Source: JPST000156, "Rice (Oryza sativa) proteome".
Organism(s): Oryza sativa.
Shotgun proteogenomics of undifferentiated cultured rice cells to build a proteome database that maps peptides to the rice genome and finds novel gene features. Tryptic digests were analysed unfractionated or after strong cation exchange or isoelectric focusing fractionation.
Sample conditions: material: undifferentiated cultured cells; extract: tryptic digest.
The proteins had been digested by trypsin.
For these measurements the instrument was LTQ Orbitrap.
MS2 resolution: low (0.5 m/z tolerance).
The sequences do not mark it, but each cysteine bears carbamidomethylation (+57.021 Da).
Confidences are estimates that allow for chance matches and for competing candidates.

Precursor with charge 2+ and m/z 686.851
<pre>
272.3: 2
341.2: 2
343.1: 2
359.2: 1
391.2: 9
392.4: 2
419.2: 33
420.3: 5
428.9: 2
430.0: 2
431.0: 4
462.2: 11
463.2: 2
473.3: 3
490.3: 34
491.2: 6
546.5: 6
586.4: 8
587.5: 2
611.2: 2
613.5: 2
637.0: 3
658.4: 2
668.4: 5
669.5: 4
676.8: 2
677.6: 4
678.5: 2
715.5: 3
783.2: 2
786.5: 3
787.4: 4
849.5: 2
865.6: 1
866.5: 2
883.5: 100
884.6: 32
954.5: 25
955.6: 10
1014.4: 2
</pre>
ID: [Gln->pyro-Glu]-QVAHAPAELNSPR (0.99)
Mods: cyclisation to pyroglutamate on the N-terminus; Elemental formula: C59H93N19O19; Bond coverage: 7 of 12; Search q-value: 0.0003; Neutral mass: 1371.687 Da; Stretches of unproven order: Q1-A3, L9-N10, S11-R13
Fragment assignments: y8 at 883.5; b5 at 490.3; b4 at 419.2; y8 13C at 884.6; y9 at 954.5; a5 at 462.2; y9 13C at 955.6; a4 at 391.2; y5 at 586.4; y10++ at 546.5; b5 13C at 491.2; b4 13C at 420.3; b8 at 787.4; y6 at 715.5; y7 at 786.5; b7 at 658.4; y3 at 359.2